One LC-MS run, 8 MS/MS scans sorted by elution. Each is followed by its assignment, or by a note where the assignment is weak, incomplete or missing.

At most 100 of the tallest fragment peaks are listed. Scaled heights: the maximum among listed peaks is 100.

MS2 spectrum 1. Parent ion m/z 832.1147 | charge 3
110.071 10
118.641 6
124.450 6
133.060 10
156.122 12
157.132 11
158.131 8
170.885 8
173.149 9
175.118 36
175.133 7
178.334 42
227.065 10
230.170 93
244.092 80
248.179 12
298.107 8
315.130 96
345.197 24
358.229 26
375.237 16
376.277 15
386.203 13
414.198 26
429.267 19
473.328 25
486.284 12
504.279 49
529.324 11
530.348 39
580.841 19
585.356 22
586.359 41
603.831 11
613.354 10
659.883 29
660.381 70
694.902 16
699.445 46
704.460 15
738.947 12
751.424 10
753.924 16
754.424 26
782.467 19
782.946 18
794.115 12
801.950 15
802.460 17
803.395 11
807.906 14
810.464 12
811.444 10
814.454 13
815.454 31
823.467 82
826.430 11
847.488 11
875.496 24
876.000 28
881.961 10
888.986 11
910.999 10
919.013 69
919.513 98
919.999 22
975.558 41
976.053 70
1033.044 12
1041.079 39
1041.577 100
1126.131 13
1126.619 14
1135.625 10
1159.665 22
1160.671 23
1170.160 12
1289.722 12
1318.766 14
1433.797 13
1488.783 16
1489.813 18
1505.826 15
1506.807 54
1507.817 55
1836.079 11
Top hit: DQAVMISGESGAGK[+229.1629]TEATK[+229.1629]R
Probability correct: 99%
Labelled peaks: y1 (175.118); b2-NH3 (227.065); cleaved tag (230.170); b2 (244.092); b3-NH3 (298.107); b3 (315.130); a4 (386.203); b4 (414.198); internal-ATK[+229.1629] (530.348); y4 (704.460); y10 2+ (738.947); y11 2+ (782.467); precursor-NH3 3+ (826.430); y13 2+ (875.496); y13 2+ M+1 (876.000); y14 2+ (919.013); y14 2+ M+1 (919.513); y15 2+ (975.558); y15 2+ M+1 (976.053); y16 2+ (1041.079); y18 2+ (1126.131)

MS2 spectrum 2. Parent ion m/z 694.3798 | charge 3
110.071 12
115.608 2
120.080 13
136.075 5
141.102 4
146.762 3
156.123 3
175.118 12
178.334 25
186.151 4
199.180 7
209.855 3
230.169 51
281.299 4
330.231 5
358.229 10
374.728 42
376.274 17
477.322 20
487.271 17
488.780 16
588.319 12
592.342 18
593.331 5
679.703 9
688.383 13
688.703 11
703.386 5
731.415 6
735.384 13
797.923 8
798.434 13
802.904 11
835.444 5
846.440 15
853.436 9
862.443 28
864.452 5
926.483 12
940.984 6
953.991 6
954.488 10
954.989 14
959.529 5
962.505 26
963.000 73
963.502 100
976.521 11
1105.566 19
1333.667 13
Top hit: [+229.1629]-QETFQLEIDRDTK[+229.1629]
Probability correct: 99%
Labelled peaks: Imm-F (120.080); cleaved tag (230.169); a1 (330.231); b1 (358.229); y4 2+ (374.728); y1 (376.274); y2 (477.322); b2 (487.271); y6 2+ (488.780); b3 (588.319); y3 (592.342); precursor-H2O 3+ (688.383); precursor-NH3 3+ (688.703); y4-NH3 (731.415); b4 (735.384); y11 2+ (797.923); b11 2+ (802.904); y5-NH3 (846.440); b12 2+ (853.436); y12 2+ (862.443); y6-NH3 (959.529); b6 (976.521); b7 (1105.566); b9 (1333.667)

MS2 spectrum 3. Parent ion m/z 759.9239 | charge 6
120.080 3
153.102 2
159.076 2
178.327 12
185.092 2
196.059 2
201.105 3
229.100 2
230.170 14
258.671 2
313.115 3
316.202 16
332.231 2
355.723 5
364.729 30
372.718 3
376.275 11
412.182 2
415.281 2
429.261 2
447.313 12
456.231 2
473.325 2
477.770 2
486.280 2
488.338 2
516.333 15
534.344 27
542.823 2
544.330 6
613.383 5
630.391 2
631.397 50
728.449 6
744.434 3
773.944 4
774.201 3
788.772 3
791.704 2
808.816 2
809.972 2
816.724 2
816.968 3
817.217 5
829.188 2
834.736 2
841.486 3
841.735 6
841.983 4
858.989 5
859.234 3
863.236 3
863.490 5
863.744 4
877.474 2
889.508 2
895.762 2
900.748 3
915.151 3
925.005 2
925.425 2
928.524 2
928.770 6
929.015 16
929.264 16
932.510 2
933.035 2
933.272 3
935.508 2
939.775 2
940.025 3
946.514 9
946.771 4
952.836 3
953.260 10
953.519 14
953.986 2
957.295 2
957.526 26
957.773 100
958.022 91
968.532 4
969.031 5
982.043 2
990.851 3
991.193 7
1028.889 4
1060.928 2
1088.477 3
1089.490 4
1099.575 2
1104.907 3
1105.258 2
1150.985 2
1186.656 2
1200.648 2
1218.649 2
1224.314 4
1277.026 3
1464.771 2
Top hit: TGK[+229.1629]PMINLYTDK[+229.1629]DTGK[+229.1629]PK[+229.1629]GEATVSFDDPPSAK[+229.1629]
Probability correct: 90%
Labelled peaks: Imm-F (120.080); b2 (159.076); cleaved tag (230.170); b3 2+ (258.671); y4 2+ (316.202); y5-H2O 2+ (355.723); y5 2+ (364.729); b5 2+ (372.718); y1 (376.275); b6 2+ (429.261); y2 (447.313); b7-NH3 2+ (477.770); b7 2+ (486.280); a3 (488.338); b3 (516.333); y3 (534.344); b8 2+ (542.823); internal-K[+229.1629]GE (544.330); b4 (613.383); y4 (631.397); y5 (728.449); b13 2+ (968.532); b13 2+ M+1 (969.031)

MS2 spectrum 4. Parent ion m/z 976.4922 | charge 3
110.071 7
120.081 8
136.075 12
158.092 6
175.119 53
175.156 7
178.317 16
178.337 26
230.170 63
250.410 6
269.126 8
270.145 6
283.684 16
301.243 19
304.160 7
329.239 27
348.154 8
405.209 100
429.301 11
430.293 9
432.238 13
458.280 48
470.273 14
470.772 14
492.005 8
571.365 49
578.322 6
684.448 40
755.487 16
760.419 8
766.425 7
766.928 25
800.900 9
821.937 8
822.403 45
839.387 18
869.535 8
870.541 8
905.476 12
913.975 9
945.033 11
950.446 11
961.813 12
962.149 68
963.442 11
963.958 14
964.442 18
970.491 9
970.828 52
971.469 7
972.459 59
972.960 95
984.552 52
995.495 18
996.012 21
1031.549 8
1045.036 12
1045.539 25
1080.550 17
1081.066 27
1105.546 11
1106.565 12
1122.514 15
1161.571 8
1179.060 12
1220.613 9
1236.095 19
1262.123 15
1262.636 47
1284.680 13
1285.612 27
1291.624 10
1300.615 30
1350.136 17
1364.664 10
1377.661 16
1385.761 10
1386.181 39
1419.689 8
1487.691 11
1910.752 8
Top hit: [+229.1629]-VEIIANDQGN[+0.9840]RTTPSYVAFTDTER
Probability correct: 98%
Labelled peaks: Imm-F (120.081); Imm-Y (136.075); y1-NH3 (158.092); y1 (175.119); cleaved tag (230.170); a1 (301.243); y2 (304.160); b1 (329.239); internal-PSY (348.154); y3 (405.209); a2 (430.293); b2 (458.280); b3 (571.365); b4 (684.448); b5 (755.487); b13 2+ (821.937); y14 2+ (822.403); y7 (839.387); b6 (869.535); b6 M+1 (870.541); b15-NH3 2+ (905.476); b15 2+ (913.975); y17-H2O 2+ (963.442); y17-NH3 2+ (963.958); precursor-H2O 3+ (970.491); precursor-NH3 3+ (970.828); y17 2+ (972.459); y17 2+ M+1 (972.960); b7 (984.552); b16 2+ (995.495); b17 2+ (1045.036); b17 2+ M+1 (1045.539); b18 2+ (1080.550); y20 2+ (1122.514); y21 2+ (1179.060); b21 2+ (1262.123); b10 (1284.680); y11 (1285.612); y23-NH3 2+ (1291.624); y13 (1487.691)

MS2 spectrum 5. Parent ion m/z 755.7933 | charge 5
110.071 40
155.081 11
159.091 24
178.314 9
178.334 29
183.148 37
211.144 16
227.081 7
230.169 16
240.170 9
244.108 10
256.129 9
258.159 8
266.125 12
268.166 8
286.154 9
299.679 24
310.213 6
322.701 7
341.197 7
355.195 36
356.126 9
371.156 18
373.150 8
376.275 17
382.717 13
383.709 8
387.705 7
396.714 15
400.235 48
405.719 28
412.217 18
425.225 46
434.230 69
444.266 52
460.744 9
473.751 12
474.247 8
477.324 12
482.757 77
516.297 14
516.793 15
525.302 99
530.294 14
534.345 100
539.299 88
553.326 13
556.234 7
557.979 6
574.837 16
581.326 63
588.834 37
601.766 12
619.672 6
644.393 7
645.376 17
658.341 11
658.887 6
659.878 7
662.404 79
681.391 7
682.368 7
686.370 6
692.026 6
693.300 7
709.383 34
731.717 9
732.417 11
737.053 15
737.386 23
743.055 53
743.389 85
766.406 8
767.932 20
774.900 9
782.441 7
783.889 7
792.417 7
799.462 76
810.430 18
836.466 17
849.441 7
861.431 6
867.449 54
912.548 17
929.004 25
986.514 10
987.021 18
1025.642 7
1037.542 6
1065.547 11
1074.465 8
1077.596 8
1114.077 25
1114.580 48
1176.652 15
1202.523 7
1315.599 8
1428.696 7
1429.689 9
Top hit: [+229.1629]-VDHQTGPIVWGEPGTN[+0.9840]GQHAFYQLIHQGTK[+229.1629]
Probability correct: 98%
Labelled peaks: Imm-H (110.071); internal-GP (155.081); Imm-W (159.091); internal-PI-CO (183.148); internal-PI (211.144); cleaved tag (230.169); internal-WG (244.108); internal-TGP (256.129); internal-VW-CO (258.159); internal-HQ (266.125); internal-GPI (268.166); internal-VW (286.154); internal-PIV (310.213); y4-H2O 2+ (322.701); b4 2+ (355.195); internal-PGTN[+0.9840] (371.156); internal-WGE (373.150); y1 (376.275); b5-H2O 2+ (396.714); y5 2+ (400.235); b5 2+ (405.719); b6-H2O 2+ (425.225); b6 2+ (434.230); b2 (444.266); b7-H2O 2+ (473.751); b7-NH3 2+ (474.247); y2 (477.324); b7 2+ (482.757); b8-H2O 2+ (530.294); y3 (534.345); b8 2+ (539.299); a3 (553.326); internal-PGTN[+0.9840]GQ (556.234); y12 3+ (557.979); b3 (581.326); b9 2+ (588.834); y14 3+ (619.672); y4-H2O (644.393); y4-NH3 (645.376); y9 2+ (658.887); y4 (662.404); a4 (681.391); b4 (709.383); y10 2+ (732.417); y18 3+ (743.055); y18 3+ M+1 (743.389); y11 2+ (767.932); b12 2+ (774.900); y5-NH3 (782.441); b5-H2O (792.417); y5 (799.462); b5 (810.430); y12 2+ (836.466); b6-H2O (849.441); b6 (867.449); y6 (912.548); y14 2+ (929.004); y15 2+ (986.514); y15 2+ M+1 (987.021); y17 2+ (1065.547); b8 (1077.596); y18 2+ (1114.077); y18 2+ M+1 (1114.580); b9 (1176.652)

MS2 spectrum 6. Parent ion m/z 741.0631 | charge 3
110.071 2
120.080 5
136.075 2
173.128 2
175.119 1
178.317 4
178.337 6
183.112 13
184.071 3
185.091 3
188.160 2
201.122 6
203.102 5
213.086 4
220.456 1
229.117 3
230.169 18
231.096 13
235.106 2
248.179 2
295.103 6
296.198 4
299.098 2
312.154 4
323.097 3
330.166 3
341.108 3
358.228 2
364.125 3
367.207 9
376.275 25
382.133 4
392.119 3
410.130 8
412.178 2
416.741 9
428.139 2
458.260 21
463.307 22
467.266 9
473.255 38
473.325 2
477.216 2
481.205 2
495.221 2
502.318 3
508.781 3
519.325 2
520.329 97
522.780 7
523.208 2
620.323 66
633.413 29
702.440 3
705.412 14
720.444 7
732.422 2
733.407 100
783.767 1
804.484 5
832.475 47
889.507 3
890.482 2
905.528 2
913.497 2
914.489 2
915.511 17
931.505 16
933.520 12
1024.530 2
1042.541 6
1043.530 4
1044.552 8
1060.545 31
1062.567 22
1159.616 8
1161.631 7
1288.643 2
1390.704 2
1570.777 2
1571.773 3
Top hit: [+229.1629]-GADFLVTEVEN[-17.0265]GGSLGSK[+229.1629]
Probability correct: 70%
Other contenders: something else (prob. 30%)
Labelled peaks: Imm-F (120.080); internal-VT-CO (173.128); internal-VT-H2O (183.112); internal-VT (201.122); internal-TE-CO (203.102); internal-TE-H2O (213.086); internal-EV (229.117); cleaved tag (230.169); internal-TE (231.096); internal-N[-17.0265]GGS (299.098); internal-VTE-H2O (312.154); internal-VTE (330.166); internal-EN[-17.0265]GG (341.108); b2 (358.228); y1 (376.275); y2 (463.307); b3 (473.255); y3-H2O (502.318); y3 (520.329); b4 (620.323); y4 (633.413); y5-H2O (702.440); a5 (705.412); y5 (720.444); b5 (733.407); a6 (804.484); b6 (832.475); a7 (905.528); y8-H2O (913.497); b7-H2O (915.511); y8 (931.505); b7 (933.520); y9-H2O (1042.541); b8-H2O (1044.552); y9 (1060.545); b8 (1062.567); y10 (1159.616); b9 (1161.631)

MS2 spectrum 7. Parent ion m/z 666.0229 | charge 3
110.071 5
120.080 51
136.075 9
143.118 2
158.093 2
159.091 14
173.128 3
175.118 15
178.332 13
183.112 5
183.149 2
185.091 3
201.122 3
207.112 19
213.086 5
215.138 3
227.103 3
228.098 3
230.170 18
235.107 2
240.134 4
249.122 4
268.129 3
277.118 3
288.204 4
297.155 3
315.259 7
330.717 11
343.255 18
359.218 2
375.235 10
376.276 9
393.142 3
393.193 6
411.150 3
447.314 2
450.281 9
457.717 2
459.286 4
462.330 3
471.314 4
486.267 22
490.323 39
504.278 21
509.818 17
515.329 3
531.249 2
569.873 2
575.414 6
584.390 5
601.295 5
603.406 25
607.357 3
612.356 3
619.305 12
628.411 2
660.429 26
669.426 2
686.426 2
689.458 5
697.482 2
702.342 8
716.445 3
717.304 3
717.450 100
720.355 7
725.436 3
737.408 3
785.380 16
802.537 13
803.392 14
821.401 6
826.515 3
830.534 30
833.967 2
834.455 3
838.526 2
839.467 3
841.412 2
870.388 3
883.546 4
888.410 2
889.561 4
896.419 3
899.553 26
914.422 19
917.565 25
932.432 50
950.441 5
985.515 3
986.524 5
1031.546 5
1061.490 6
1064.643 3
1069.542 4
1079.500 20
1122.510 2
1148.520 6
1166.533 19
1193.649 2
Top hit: no peptide assigned

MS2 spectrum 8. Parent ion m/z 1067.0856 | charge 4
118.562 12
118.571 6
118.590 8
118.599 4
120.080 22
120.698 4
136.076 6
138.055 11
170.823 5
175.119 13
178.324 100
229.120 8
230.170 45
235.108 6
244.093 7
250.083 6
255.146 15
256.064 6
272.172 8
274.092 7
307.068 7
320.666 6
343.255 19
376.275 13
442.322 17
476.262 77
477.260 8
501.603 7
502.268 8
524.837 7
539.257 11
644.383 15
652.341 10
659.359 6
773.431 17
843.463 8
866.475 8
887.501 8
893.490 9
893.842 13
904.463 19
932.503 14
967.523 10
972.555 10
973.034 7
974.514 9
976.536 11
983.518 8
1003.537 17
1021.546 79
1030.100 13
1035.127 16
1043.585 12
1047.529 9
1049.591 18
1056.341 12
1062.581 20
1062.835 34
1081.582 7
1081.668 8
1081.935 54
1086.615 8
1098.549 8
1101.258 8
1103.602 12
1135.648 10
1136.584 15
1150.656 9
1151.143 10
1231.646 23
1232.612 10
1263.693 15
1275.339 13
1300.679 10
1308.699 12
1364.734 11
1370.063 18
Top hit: [+229.1629]-LVSDEMVVELIEK[+229.1629]NLETPLC[+57.0215]K[+229.1629]N[+0.9840]GFLLDGFPR selected as M+1
Probability correct: 90%
Labelled peaks: Imm-F (120.080); y1 (175.119); internal-VE (229.120); cleaved tag (230.170); y2-NH3 (255.146); y2 (272.172); b1 (343.255); b2 (442.322); y4 (476.262); y9-H2O 2+ (502.268); b4 (644.383); b5 (773.431); internal-PLC[+57.0215]K[+229.1629]N[+0.9840] (843.463); y19 3+ (893.490); b6 (904.463); y14 2+ (932.503); b13 2+ (972.555); y15-NH3 2+ (974.514); b7 (1003.537); y9 (1021.546); b21 3+ (1043.585); precursor-NH3 4+ (1062.581); precursor-NH3 4+ M+1 (1062.835); b22 3+ (1081.935); y10 (1136.584); b16 2+ (1150.656); b9 (1231.646); b27 3+ (1263.693)

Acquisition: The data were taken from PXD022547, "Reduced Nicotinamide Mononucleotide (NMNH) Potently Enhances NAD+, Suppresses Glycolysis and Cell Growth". Biological source: Homo sapiens. Sample conditions: material: cultured cells. Enzymatic digestion was performed using trypsin. Instrument and fragmentation method: Orbitrap Fusion Lumos, HCD.